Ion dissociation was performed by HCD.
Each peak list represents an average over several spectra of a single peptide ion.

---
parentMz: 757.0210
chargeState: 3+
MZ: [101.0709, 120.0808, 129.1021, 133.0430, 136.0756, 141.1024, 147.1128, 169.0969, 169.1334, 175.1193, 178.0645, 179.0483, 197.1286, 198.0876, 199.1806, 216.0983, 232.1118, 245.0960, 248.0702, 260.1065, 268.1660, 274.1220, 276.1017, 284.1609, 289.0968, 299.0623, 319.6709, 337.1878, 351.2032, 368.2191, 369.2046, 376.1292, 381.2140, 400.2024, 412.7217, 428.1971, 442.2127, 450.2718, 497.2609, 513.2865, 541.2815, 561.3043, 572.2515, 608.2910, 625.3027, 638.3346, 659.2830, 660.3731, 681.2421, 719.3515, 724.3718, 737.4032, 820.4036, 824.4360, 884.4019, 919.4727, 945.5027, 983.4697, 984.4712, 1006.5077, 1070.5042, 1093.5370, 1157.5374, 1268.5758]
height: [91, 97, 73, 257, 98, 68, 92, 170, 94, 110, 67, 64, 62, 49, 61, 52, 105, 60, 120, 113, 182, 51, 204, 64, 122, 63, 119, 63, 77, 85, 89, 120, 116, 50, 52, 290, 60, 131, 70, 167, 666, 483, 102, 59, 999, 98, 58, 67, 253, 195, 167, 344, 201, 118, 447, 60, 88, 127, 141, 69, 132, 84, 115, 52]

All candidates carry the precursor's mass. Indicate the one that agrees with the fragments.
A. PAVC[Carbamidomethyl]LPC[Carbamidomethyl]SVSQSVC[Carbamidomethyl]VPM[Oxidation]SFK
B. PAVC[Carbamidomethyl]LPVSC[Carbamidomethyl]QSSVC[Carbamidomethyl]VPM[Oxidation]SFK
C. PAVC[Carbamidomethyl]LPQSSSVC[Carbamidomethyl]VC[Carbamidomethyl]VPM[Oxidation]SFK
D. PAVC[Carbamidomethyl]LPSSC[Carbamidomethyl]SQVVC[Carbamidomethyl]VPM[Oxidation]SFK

(B)
Match counts for b and y ions: 13 for A, 16 for B, 12 for C and 11 for D.

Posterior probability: 0.99
Labelled peaks:
y1 147.1128
y3 381.2140
y5 625.3027
y6 724.3718
y7 884.4019
y8 983.4697
y9 1070.5042
y10 1157.5374
b2 169.0969
b3 268.1660
b4 428.1971
b5 541.2815
b6 638.3346
b7 737.4032
b8 824.4360
b9 984.4712
y1-H2O 129.1021
y5-CH4SO 561.3043
y6-CH4SO 660.3731
y7-CH4SO 820.4036
y8-CH4SO 919.4727
y9-CH4SO 1006.5077
y10-CH4SO 1093.5370
b12-H2O 1268.5758
a2 141.1024
a4 400.2024
a5 513.2865
internal PV-CO 169.1334
internal PV 197.1286
internal QS-H2O 198.0876
internal QS 216.0983
internal VC[Carbamidomethyl]-CO 232.1118
internal PM[Oxidation] 245.0960
internal SC[Carbamidomethyl] 248.0702
internal VC[Carbamidomethyl] 260.1065
internal C[Carbamidomethyl]L 274.1220
internal PVS 284.1609
internal C[Carbamidomethyl]Q 289.0968
internal SC[Carbamidomethyl]Q 376.1292
internal PVSC[Carbamidomethyl]Q 572.2515
internal PVSC[Carbamidomethyl]QS 659.2830
imm. Q 101.0709
imm. F 120.0808
imm. C(cam) 133.0430